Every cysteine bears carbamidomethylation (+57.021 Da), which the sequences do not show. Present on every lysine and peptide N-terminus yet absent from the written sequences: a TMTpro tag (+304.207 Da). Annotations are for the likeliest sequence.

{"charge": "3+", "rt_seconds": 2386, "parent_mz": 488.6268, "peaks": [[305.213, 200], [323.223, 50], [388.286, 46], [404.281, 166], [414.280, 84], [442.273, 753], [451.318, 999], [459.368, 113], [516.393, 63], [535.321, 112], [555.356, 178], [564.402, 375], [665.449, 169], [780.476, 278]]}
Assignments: y1 451.318, y2 564.402, y3 665.449, y4 780.476, b1 442.273, b2 555.356, a1 414.280, tag ion 305.213
Interpretation: HLEDTLK
P(correct): 99%
Elemental formula: C53[13C]14H112N12[15N]4O19
Monoisotopic mass: 1462.8641 Da
Error: -3.8 ppm
Explained intensity: 85%
Bond coverage: 6 of 6
Measured neutral mass: 1462.859 Da

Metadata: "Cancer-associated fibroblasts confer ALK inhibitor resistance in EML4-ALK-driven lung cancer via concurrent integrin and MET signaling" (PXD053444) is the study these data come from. Species: Homo sapiens. Peptides were produced with trypsin as the protease. The peptides were measured on Q Exactive.